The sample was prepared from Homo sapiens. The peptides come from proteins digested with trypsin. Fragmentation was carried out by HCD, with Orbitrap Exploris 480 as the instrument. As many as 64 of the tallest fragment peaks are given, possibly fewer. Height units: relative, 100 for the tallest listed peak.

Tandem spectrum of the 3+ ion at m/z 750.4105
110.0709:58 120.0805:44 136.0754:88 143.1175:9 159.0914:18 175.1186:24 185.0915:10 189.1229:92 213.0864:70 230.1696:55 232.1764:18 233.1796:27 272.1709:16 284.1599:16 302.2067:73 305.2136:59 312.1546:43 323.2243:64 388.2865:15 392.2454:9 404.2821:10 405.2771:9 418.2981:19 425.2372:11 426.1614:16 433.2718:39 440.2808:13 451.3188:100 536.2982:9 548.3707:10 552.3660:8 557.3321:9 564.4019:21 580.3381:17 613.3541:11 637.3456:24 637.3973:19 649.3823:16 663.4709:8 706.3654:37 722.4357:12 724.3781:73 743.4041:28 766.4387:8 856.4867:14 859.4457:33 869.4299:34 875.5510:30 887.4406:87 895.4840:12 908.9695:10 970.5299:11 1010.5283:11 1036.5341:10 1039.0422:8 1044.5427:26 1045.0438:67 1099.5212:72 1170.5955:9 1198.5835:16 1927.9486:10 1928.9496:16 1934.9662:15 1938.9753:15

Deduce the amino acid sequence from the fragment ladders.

The uncharged mass of the precursor at m/z 750.4105 (3+) is 2248.210 Da.

y series | from C-terminus | start H2O + H+ (19.018):
y1 451.3188: +432.3010 = K(+304.21)
y2 637.3973: +186.0785 = W
y3 766.4387: +129.0414 = E
y4 895.4840: +129.0453 = E
Gap from the last y ion to MH+: 1353.73 = unidentified residues

From a start of one proton (1.007), the b ions read from the N-terminal end:
b1 433.2718: +432.2645 = Q with the terminal +304.21
b2 580.3381: +147.0663 = F
b3 743.4041: +163.0660 = Y
b4 856.4867: +113.0826 = L/I
b5 970.5299: +114.0432 = N

From b 970.5299, y 895.4840 and the neutral mass: 384.21 = unidentified residues

These singly charged ions give only part of the sequence: (tmtpro)-QFYLN<384.21>EEWK(tmtpro). L is written for L/I.

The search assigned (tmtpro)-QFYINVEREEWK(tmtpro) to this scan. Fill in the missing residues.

Gap 384.21 -> VER (384.212)
Total: 2248.214 Da calculated, 2248.210 Da from the precursor.

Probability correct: 99%
Explained peaks: 451.32 -> y1, 637.40 -> y2, 766.44 -> y3, 895.48 -> y4, 433.27 -> b1, 580.34 -> b2, 743.40 -> b3, 856.49 -> b4, 970.53 -> b5, 405.28 -> a1, 120.08 -> F immonium, 136.08 -> Y immonium, 159.09 -> W immonium, 305.21 -> whole tag